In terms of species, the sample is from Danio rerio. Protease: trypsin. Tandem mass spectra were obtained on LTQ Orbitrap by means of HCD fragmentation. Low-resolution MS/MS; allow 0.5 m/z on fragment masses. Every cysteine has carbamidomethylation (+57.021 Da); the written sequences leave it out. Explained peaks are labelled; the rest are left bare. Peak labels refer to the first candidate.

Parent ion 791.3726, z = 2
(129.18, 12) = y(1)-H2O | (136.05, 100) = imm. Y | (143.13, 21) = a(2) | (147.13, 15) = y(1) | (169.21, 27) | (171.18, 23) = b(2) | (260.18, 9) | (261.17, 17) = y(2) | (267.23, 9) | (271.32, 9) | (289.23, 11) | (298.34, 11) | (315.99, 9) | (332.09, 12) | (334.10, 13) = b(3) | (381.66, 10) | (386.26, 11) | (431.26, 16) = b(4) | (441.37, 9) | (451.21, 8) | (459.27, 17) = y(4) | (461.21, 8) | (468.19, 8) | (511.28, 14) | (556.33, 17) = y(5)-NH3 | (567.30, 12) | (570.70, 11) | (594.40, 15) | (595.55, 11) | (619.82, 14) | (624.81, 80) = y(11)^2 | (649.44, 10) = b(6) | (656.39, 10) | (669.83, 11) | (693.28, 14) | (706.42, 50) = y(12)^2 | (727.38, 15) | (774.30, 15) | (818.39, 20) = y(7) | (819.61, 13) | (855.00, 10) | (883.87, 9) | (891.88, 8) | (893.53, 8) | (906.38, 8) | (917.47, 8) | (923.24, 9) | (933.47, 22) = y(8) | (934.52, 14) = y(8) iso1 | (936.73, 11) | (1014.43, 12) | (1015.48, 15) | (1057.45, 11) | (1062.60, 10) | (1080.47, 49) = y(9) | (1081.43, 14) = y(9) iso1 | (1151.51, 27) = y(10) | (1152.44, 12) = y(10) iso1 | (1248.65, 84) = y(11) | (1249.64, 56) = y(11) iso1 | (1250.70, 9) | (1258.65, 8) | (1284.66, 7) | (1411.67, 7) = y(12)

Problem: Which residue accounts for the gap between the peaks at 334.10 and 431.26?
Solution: Observed 97.16, residue mass 97.05, matched to proline (P).

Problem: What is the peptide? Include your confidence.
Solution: AVYPAFDMNNPTNK (high, 99%)

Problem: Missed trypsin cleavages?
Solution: The peptide contains none.

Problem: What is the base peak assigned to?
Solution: m/z 136.05 is labelled imm. Y, which refers to the immonium ion of tyrosine.

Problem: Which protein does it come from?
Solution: ANKH inorganic pyrophosphate transport regulator a (ankha, F1Q528), residues 298 to 311.

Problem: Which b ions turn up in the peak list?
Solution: b2, b3, b4 and b6.